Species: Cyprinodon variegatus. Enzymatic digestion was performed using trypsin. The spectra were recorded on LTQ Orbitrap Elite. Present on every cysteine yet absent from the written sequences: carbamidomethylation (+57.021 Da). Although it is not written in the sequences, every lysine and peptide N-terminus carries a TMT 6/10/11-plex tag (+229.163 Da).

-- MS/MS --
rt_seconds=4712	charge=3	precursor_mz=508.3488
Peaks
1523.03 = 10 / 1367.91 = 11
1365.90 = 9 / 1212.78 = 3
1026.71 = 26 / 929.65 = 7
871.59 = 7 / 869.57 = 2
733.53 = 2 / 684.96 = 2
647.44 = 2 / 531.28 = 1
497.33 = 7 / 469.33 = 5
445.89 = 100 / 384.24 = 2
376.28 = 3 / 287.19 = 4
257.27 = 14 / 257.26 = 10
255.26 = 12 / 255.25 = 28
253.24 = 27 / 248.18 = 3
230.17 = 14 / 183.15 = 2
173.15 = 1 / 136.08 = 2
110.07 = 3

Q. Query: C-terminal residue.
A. K (lysine).

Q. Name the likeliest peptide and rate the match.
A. GPLPPVKK (0.99)

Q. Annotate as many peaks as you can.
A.
* 1026.71 = y5
* 230.17 = intact tag
* 1523.03 = precursor
* 929.65 = y4
* 497.33 = b3
* 469.33 = a3
* 287.19 = b1
* 376.28 = y1
* 384.24 = b2
* 733.53 = y2

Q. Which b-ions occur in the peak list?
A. b1, b2 and b3.